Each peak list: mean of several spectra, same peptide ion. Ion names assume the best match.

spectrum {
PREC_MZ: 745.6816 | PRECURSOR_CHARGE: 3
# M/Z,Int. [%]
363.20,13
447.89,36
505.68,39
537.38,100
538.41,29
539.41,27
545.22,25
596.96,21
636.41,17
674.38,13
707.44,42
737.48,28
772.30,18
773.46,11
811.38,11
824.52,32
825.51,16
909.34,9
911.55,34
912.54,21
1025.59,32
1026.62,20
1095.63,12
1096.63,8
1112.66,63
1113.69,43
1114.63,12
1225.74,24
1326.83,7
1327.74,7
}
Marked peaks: {"363.20": "b(3)-H2O+", "505.68": "b(8)++", "537.38": "y(4)+", "538.41": "y(4)+ isotope", "545.22": "b(5)-H3PO4+", "596.96": "b(10)-H2O++", "636.41": "y(5)+", "674.38": "b(6)-H3PO4+", "737.48": "y(6)+", "772.30": "b(6)+", "773.46": "b(6)+ isotope", "811.38": "b(7)-H3PO4+", "824.52": "y(7)+", "825.51": "y(7)+ isotope", "909.34": "b(7)+", "911.55": "y(8)+", "912.54": "y(8)+ isotope", "1025.59": "y(9)+", "1026.62": "y(9)+ isotope", "1095.63": "y(10)-NH3+", "1096.63": "y(10)-NH3+ isotope", "1112.66": "y(10)+", "1113.69": "y(10)+ isotope", "1225.74": "y(11)+", "1326.83": "y(12)+"}
Suggested sequence: GRS(+79.97)FDEHTLSNSSTVPHKR
Match confidence: 95%
Calculated mass: 2234.0230 Da
Explained intensity: 84%
Backbone bonds with an ion: 10 of 18

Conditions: The sample under study is from Zea mays. Which fragmentation method? HCD. MS2 resolution: low (0.5 m/z tolerance).